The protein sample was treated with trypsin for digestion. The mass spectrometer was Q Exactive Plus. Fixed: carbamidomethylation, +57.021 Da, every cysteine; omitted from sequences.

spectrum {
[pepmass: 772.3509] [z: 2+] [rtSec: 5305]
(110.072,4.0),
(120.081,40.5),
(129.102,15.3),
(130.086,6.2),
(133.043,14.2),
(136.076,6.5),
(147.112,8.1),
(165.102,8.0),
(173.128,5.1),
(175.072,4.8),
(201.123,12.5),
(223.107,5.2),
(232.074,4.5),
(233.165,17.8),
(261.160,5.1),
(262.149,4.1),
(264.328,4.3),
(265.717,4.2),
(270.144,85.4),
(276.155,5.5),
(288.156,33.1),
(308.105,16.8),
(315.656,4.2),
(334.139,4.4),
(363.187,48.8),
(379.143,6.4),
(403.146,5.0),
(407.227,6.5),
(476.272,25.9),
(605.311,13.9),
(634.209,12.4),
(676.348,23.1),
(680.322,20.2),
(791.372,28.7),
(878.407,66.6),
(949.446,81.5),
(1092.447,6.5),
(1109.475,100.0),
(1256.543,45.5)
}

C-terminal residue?
Lysine (K)

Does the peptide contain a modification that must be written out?
No modification to report.

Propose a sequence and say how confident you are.
#1 SSLFCASDAEISEK - 0.99

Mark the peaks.
147.112	y1 +K
276.155	y2 +E
363.187	y3 +S
476.272	y4 +I
605.311	y5 +E
676.348	y6 +A
791.372	y7 +D
878.407	y8 +S
949.446	y9 +A
1109.475	y10 +C
1256.543	y11 +F
175.072	b2 +SS
288.156	b3 +L
129.102	y1-18
130.086	y1-17
1092.447	y10-17
270.144	b3-18
173.128	SL-28 internal
201.123	SL internal
232.074	CA internal
233.165	LF-28 internal
261.160	LF internal
308.105	FC internal
379.143	FCA internal
403.146	SDAE internal
120.081	F immonium
133.043	C(cam) immonium